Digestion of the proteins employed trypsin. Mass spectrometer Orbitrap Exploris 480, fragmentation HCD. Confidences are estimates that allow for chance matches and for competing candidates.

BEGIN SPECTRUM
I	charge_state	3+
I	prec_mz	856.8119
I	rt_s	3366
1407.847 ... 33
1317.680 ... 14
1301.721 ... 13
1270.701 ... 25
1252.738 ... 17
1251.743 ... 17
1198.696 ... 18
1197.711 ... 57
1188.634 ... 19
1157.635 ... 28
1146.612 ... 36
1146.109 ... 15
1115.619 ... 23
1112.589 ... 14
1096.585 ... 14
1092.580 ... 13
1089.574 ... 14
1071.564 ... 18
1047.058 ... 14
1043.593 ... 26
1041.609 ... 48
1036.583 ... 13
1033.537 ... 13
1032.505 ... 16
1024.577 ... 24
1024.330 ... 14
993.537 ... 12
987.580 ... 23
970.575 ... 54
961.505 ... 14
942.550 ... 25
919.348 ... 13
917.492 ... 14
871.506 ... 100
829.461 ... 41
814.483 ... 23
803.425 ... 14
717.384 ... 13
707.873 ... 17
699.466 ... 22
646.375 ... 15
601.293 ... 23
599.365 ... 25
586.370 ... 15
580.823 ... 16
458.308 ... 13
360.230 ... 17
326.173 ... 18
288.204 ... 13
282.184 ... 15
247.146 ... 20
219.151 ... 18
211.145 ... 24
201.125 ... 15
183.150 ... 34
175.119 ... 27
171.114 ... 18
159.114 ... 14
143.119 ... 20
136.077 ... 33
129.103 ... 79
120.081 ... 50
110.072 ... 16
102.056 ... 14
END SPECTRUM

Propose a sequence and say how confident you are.
FVLLDEPFAGIDPLAVGDIQGLIR, probability 99%

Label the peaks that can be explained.
102.056 is immonium E, 120.081 is immonium F, 175.119 is y1, 219.151 is a2, 247.146 is b2, 282.184 is int(PLA), 288.204 is y2, 326.173 is int(IDP), 360.230 is b3, 458.308 is y4, 586.370 is y5, 717.384 is b6, 814.483 is y7, 871.506 is y8, 961.505 is b8, 970.575 is y9, 1024.577 is y10-NH3, 1041.609 is y10, 1071.564 is b10-H2O, 1089.574 is b10, 1096.585 is y21-NH3(2+), 1251.743 is y12, 1252.738 is y12 13C, 1317.680 is b12
Apparently also in the isolation window: EMSSESNATILPIPLDLLSTLTPK, charge 3, m/z 857.46; its peaks: 646.375 is y6, 987.580 is y9, 1197.711 is y11, 1407.847 is y13